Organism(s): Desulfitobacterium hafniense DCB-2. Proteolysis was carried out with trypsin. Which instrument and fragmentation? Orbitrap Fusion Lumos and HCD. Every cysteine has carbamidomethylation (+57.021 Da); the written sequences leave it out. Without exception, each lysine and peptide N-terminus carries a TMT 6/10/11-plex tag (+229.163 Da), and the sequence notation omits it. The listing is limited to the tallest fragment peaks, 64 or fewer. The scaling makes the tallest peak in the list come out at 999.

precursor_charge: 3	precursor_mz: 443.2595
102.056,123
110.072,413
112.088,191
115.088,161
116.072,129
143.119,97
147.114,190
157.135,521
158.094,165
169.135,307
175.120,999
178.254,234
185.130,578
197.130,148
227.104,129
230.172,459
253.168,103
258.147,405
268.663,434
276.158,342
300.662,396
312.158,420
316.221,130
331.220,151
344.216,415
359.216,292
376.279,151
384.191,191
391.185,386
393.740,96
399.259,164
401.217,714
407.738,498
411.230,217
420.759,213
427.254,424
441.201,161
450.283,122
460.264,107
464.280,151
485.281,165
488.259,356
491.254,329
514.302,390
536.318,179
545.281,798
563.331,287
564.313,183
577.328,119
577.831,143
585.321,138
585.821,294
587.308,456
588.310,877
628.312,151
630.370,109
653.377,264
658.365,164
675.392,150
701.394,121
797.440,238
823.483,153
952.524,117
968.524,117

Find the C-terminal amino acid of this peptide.
R, that is, arginine.

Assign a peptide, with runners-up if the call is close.
1) EEGIRLPER | 0.99

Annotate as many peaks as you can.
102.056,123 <E immonium>
110.072,413 <unassigned>
112.088,191 <R-NH3 immonium>
115.088,161 <unassigned>
116.072,129 <unassigned>
143.119,97 <unassigned>
147.114,190 <unassigned>
157.135,521 <unassigned>
158.094,165 <y1-NH3>
169.135,307 <unassigned>
175.120,999 <y1>
178.254,234 <unassigned>
185.130,578 <unassigned>
197.130,148 <unassigned>
227.104,129 <unassigned>
230.172,459 <whole tag>
253.168,103 <unassigned>
258.147,405 <unassigned>
268.663,434 <unassigned>
276.158,342 <unassigned>
300.662,396 <unassigned>
312.158,420 <unassigned>
316.221,130 <unassigned>
331.220,151 <a1>
344.216,415 <unassigned>
359.216,292 <b1>
376.279,151 <unassigned>
384.191,191 <y3-NH3>
391.185,386 <unassigned>
393.740,96 <unassigned>
399.259,164 <unassigned>
401.217,714 <y3>
407.738,498 <b5++>
411.230,217 <unassigned>
420.759,213 <y7++>
427.254,424 <unassigned>
441.201,161 <unassigned>
450.283,122 <unassigned>
460.264,107 <a2>
464.280,151 <b6++>
485.281,165 <y8++>
488.259,356 <b2>
491.254,329 <unassigned>
514.302,390 <y4>
536.318,179 <unassigned>
545.281,798 <b3>
563.331,287 <unassigned>
564.313,183 <unassigned>
577.328,119 <b8++>
577.831,143 <b8++ isotope>
585.321,138 <unassigned>
585.821,294 <unassigned>
587.308,456 <unassigned>
588.310,877 <unassigned>
628.312,151 <unassigned>
630.370,109 <a4>
653.377,264 <y5-NH3>
658.365,164 <b4>
675.392,150 <unassigned>
701.394,121 <unassigned>
797.440,238 <b5-NH3>
823.483,153 <y7-NH3>
952.524,117 <y8-NH3>
968.524,117 <unassigned>

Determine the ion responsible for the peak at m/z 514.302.
Ion: y4. m/z: 514.302. Corresponds to the last 4 residues (LPER), charge 1+.

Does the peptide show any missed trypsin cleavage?
1 in total, after R5.